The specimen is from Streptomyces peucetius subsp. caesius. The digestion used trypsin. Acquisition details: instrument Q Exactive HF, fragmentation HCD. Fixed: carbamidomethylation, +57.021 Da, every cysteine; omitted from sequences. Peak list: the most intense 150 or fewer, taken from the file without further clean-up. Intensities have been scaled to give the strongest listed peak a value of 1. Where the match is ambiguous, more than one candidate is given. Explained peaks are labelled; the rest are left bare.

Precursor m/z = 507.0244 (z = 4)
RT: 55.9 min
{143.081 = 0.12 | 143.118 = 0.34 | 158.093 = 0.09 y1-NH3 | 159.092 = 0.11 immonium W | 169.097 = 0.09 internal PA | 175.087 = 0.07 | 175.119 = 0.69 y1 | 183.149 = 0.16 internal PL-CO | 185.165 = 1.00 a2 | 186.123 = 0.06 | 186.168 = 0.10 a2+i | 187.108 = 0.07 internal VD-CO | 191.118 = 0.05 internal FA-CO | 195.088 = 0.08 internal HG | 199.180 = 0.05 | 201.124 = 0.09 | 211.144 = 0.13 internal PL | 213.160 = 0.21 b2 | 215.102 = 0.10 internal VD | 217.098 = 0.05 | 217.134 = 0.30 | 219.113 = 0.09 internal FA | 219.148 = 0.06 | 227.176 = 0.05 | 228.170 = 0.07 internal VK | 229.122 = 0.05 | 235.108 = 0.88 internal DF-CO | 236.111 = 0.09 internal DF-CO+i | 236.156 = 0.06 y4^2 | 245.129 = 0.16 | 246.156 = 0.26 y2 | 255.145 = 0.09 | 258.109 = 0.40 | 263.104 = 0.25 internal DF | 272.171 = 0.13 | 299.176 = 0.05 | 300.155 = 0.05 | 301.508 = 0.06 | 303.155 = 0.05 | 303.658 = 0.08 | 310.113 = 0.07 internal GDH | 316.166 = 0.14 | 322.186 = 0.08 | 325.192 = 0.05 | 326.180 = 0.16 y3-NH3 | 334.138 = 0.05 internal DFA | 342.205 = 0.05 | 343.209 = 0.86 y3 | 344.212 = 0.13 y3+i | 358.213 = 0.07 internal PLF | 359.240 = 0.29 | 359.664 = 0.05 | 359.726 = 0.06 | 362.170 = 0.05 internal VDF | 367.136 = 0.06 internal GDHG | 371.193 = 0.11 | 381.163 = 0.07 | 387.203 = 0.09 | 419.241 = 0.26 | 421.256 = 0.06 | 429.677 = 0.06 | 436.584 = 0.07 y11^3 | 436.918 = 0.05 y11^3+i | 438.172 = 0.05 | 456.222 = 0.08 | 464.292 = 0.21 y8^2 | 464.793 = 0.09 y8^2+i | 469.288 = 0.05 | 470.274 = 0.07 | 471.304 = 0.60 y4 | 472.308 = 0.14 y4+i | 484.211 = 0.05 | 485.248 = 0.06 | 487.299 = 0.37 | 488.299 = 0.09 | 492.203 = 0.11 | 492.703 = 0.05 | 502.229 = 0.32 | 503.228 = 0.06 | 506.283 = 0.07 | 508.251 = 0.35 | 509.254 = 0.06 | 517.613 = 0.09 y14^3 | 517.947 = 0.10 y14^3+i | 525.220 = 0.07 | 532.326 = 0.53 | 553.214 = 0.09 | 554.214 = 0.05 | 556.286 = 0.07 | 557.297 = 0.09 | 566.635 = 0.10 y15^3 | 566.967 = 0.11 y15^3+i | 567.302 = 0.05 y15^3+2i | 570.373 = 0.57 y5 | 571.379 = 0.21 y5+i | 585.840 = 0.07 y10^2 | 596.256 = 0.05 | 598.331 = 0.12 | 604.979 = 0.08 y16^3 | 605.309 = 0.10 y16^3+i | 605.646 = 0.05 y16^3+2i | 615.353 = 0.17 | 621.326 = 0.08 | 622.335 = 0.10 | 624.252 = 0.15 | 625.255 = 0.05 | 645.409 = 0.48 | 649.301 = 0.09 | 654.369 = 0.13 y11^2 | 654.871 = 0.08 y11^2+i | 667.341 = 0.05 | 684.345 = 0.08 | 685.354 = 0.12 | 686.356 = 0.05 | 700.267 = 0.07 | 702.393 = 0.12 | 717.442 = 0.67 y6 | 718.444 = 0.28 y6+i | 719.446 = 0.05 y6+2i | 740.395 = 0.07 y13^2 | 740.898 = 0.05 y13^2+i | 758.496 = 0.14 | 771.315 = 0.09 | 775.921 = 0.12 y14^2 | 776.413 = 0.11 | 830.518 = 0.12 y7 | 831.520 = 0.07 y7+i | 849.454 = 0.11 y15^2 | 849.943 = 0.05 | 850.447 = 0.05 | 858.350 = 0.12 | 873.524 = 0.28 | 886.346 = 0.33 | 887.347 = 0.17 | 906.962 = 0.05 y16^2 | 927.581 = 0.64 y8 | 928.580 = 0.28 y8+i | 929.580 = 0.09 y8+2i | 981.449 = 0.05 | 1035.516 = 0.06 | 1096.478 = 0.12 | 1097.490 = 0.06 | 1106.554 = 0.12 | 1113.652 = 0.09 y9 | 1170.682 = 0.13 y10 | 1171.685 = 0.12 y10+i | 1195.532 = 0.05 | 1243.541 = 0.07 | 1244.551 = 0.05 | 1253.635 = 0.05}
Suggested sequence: IVDFAGDHGWPLFVKPAR
Est. probability: 99%
Mods: none | Monoisotopic mass: 2024.0632 Da | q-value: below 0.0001 | Observed mass: 2024.068 Da | Stretches of unproven order: I1-V2, G6-D7
Probably mixed in: GVHVDIPLQAYFR [z=3] - 322.186 y2 | 485.248 y3 | 508.251 b5 | 556.286 y4 | 684.345 y5